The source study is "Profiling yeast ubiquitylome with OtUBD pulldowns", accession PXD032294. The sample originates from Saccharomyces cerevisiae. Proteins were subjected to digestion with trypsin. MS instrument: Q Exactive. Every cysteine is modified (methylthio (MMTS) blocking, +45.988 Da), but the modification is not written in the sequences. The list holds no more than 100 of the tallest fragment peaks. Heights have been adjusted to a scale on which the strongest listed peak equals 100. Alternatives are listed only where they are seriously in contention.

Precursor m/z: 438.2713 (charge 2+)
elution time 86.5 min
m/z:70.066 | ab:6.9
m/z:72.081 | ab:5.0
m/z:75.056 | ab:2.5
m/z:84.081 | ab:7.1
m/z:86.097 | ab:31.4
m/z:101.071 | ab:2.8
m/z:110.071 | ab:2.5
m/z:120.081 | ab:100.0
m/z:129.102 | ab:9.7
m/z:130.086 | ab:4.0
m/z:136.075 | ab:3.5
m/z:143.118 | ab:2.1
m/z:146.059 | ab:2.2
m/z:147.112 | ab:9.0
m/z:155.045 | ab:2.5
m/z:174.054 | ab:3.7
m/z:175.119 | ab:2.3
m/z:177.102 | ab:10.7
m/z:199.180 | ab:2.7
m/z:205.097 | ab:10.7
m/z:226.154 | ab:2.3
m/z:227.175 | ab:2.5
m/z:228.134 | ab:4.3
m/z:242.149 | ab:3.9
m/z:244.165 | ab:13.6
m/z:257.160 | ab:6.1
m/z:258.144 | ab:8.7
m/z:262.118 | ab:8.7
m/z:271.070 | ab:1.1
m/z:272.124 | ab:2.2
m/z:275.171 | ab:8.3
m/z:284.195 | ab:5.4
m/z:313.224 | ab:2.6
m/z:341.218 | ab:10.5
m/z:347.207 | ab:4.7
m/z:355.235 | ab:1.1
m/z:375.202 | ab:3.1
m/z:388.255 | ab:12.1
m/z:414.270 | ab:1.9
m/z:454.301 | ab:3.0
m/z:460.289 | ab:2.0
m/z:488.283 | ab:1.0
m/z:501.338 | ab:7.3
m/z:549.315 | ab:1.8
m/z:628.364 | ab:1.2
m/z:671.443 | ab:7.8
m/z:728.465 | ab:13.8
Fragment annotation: 147.112 -> y1 +K; 275.171 -> y2 +Q; 388.255 -> y3 +I; 501.338 -> y4 +I; 671.443 -> y6 +GL; 728.465 -> y7 +G; 205.097 -> b2 +FG; 262.118 -> b3 +G; 375.202 -> b4 +L; 488.283 -> b5 +I; 129.102 -> y1-H2O; 130.086 -> y1-NH3; 257.160 -> y2-H2O; 258.144 -> y2-NH3; 177.102 -> a2; 347.207 -> a4; 460.289 -> a5; 199.180 -> int(LI-CO); 227.175 -> int(LI); 228.134 -> int(GGL); 242.149 -> int(IQ); 284.195 -> int(GLI); 341.218 -> int(GGLI); 355.235 -> int(IIQ); 84.081 -> K-NH3 immonium; 86.097 -> L/I immonium; 101.071 -> Q immonium; 120.081 -> F immonium
Candidates, best first: {"FGGLIIQK": 0.99}
Formula: C42H70N10O10
Calculated mass: 874.5276 Da
Share of listed intensity explained: 83%
Cleavages seen: 7 of 7
Taxon: Saccharomyces cerevisiae
Precursor neutral mass: 874.528 Da
Order taken from the database: none